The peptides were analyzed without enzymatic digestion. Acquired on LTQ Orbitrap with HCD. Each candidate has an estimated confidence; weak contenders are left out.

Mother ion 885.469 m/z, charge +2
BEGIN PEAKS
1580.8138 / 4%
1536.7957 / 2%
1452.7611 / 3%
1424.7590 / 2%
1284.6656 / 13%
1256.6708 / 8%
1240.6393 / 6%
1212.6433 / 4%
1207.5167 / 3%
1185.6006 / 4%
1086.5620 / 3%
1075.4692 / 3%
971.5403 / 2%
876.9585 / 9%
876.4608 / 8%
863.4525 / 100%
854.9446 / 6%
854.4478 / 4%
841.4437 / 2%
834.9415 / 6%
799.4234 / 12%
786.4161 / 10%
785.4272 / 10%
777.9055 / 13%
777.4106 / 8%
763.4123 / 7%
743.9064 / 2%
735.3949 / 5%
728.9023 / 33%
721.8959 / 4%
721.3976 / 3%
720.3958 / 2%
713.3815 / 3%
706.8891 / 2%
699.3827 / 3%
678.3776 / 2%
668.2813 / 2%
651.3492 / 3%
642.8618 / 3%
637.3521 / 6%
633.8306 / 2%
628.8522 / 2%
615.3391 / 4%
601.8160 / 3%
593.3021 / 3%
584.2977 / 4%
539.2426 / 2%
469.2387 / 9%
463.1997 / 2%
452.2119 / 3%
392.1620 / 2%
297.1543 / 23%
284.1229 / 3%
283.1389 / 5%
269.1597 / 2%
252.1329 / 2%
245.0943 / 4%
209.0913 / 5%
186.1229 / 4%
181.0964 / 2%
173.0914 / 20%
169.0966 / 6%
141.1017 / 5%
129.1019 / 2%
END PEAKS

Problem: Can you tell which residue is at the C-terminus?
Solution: The residue is glycine (G).

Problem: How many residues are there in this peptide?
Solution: The peptide is 16 residues long.

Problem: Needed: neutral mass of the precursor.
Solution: Mass (neutral) 1768.923 Da, computed as (m/z − 1.00728) × 2.

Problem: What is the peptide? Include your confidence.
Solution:
1. TPDTIRRFQSVPAQPG: 0.99

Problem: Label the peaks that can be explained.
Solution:
728.9023 → y13++
297.1543 → PAQ internal
173.0914 → y2
1284.6656 → b11-NH3
777.9055 → y14-NH3++
799.4234 → b14++
786.4161 → y14++
876.9585 → p-NH3++
469.2387 → y5
777.4106 → y14-H2O++
876.4608 → p-H2O++
834.9415 → y15++
283.1389 → y3-H2O
735.3949 → b13++
1580.8138 → b14-NH3
1185.6006 → b10-NH3
593.3021 → b10-NH3++
452.2119 → y5-NH3
651.3492 → b11++
1086.5620 → y10
1452.7611 → b13-NH3
284.1229 → y3-NH3
601.8160 → b10++
720.3958 → y13-NH3++
181.0964 → b2-H2O
678.3776 → y12++
Likely co-fragmented peptide: APM[Oxidation]FVMGVNHEKYDN (2+), giving b2 169.0966, b4 463.1997, y4 539.2426, y5 668.2813, y9 1075.4692